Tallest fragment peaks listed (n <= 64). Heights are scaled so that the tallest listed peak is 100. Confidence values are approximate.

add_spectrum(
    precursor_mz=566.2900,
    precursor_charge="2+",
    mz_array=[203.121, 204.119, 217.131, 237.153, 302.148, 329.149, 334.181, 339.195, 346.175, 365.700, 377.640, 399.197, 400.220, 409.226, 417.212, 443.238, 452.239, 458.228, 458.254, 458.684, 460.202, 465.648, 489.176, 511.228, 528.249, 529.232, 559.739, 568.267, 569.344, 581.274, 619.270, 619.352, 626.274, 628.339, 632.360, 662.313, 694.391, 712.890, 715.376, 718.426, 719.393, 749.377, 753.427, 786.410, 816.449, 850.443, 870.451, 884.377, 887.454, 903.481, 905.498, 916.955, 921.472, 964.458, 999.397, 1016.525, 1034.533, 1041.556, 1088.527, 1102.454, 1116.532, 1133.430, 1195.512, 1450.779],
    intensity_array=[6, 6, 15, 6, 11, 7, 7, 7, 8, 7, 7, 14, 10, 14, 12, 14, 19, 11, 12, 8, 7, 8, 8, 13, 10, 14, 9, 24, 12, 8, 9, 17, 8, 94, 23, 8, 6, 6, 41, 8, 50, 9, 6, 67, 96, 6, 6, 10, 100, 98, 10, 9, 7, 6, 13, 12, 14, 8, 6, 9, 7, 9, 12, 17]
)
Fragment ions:
217.131 a2
346.175 b3
399.197 b4-H2O
417.212 b4
628.339 y6
715.376 y7
786.410 y8
887.454 y9
1016.525 y10-H2O
1034.533 y10
Candidate: PFTASPAPSTR 0.99
Chemical formula: C50H78N14O16; Error: -5.8 ppm; Intensity explained: 34%; Cleavages seen: 5 of 10; Protein's organism: Mus musculus; Specificity: one end was not made by the enzyme; Order taken from the database: P6-R11

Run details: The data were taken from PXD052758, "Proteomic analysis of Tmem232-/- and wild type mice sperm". The biological source of the sample is Mus musculus. Recorded for this sample: material: sperm from caudal epididymis; time: 8 weeks old; multiplexed genotypes: Tmem232 knockout and wild type. Protease used: trypsin. Source instrument: timsTOF Pro. Processing: isotope clusters collapsed and converted to charge 1; other peaks left as measured.